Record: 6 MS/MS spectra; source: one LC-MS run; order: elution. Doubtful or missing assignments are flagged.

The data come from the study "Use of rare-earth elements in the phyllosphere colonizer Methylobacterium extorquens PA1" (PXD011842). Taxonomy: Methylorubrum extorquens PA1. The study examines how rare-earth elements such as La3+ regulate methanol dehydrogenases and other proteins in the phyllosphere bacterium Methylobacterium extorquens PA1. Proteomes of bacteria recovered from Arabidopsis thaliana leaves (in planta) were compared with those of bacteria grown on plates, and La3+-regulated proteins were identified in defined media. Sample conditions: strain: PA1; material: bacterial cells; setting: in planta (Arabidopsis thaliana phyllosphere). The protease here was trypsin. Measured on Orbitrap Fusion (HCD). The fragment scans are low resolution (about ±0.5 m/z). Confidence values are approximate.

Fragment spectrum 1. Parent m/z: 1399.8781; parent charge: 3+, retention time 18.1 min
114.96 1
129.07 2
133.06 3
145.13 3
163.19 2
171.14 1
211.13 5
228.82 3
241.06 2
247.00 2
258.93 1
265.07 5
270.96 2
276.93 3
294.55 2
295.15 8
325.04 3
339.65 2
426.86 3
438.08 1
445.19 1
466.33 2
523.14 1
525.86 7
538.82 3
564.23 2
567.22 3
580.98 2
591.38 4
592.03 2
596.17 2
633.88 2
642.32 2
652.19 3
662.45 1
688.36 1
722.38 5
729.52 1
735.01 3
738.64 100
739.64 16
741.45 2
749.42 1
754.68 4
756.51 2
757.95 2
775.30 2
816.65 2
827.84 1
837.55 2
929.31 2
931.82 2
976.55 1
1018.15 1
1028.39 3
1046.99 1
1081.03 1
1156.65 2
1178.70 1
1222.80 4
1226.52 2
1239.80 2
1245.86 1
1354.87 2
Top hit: unidentified

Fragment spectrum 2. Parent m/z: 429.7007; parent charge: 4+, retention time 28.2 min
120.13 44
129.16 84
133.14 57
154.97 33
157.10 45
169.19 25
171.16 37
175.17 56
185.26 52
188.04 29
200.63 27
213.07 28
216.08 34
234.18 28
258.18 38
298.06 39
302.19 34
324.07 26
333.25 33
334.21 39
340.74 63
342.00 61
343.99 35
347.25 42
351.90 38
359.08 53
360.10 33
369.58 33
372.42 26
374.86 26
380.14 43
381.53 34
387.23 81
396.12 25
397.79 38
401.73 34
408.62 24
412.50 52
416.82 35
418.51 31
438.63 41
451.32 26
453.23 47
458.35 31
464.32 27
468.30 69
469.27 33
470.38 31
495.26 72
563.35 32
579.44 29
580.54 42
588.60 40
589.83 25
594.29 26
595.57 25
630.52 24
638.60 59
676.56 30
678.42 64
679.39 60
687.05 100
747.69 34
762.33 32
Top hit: no peptide assigned

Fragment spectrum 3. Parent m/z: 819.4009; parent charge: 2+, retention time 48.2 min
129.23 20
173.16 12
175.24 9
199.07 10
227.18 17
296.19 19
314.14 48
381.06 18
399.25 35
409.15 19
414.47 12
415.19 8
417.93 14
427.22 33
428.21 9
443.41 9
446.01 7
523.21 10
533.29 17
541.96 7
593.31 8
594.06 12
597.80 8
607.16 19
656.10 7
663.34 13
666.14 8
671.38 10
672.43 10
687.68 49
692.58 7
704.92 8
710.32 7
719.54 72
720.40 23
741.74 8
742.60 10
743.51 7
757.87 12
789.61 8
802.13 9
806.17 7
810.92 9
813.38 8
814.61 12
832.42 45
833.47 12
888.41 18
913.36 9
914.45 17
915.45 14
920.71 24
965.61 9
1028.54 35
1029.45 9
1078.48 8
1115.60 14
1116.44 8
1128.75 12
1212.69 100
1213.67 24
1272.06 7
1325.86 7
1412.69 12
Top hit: no peptide assigned

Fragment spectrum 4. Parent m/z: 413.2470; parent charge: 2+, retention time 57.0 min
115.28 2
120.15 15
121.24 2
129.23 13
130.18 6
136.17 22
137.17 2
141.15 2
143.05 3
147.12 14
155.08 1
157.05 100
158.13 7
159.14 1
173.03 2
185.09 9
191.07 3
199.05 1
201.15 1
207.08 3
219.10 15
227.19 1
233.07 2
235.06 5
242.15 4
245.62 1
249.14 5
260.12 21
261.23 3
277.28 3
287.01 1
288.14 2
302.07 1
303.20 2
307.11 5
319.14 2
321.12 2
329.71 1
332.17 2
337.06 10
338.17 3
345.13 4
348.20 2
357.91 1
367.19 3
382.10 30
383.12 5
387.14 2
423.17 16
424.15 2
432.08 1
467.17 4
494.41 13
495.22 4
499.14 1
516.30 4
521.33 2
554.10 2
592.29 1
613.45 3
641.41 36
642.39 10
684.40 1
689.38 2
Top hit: AIFAYLK [more likely than not]
Ions assigned: 157.05 -> a2, 641.41 -> y5, 136.17 -> immonium Y, 260.12 -> y2, 423.17 -> y3, 120.15 -> immonium F, 147.12 -> y1, 494.41 -> y4, 129.23 -> y1-H2O, 642.39 -> y5 13C, 185.09 -> b2, 495.22 -> y4 13C, 242.15 -> y2-H2O, 424.15 -> y3 13C

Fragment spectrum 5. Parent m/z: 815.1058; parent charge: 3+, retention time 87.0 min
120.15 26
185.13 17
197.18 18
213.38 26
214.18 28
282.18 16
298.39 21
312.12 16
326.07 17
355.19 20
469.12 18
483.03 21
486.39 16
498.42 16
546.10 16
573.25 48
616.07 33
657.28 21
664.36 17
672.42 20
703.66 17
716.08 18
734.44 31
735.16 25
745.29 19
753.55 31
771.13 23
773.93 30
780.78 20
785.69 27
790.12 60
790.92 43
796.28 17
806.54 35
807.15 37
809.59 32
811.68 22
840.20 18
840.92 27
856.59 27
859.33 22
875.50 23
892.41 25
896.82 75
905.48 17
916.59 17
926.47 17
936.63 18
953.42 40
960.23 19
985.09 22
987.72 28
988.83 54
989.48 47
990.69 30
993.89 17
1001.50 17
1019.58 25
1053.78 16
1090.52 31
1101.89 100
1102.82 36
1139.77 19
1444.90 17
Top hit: unidentified

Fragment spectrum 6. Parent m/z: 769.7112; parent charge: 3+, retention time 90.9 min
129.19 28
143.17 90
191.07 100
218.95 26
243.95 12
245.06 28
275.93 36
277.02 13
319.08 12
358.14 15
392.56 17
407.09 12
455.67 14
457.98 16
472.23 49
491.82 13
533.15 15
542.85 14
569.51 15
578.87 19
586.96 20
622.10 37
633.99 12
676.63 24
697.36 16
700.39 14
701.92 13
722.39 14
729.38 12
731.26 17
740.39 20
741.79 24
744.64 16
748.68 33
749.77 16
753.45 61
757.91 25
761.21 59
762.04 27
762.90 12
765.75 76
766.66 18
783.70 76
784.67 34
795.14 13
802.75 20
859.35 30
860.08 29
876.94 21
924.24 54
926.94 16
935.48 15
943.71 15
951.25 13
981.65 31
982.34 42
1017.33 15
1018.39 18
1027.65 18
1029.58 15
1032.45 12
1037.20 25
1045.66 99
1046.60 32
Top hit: SMGADEIVDFSKEDPVDAILR [highly likely]
Elemental formula: C99H159N25O36S; Monoisotopic mass: 2306.1100 Da; Cleavages seen: 6 of 20; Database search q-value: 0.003
Ions assigned: 191.07 -> a2, 472.23 -> y4, 622.10 -> y11++, 275.93 -> b3, 859.35 -> y15++, 218.95 -> b2, 1027.65 -> y9, 533.15 -> b10++, 319.08 -> a4